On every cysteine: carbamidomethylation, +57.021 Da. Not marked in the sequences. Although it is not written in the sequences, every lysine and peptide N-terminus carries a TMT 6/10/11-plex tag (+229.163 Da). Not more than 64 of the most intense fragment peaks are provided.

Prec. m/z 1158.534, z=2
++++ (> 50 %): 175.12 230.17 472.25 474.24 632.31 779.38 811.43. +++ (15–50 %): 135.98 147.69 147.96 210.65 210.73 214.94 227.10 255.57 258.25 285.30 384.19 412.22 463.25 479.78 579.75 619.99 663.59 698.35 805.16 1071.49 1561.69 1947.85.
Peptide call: EDGTFYEFGDDIPEAPER - probable
Mods: only the fixed ones
Calculated monoisotopic mass: 2315.0433 Da
Explained intensity: 53%
Protein's organism: Mus musculus
Neutral mass: 2315.053 Da
Ion assignments:
175.12  y1
227.10  internal PE
230.17  tag ion
384.19  y3-17
472.25  y4
474.24  b2
632.31  b4
698.35  y6
779.38  b5
811.43  y7
1071.49  b7

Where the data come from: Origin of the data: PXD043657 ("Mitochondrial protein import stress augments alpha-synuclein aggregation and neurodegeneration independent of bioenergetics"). Sample: Mus musculus. Recorded for this sample: material: spinal cord, Triton X-100 insoluble fraction; extract: 0.5% Triton X-100 insoluble fraction. Proteins were subjected to digestion with trypsin. For these measurements the instrument was Orbitrap Fusion Lumos.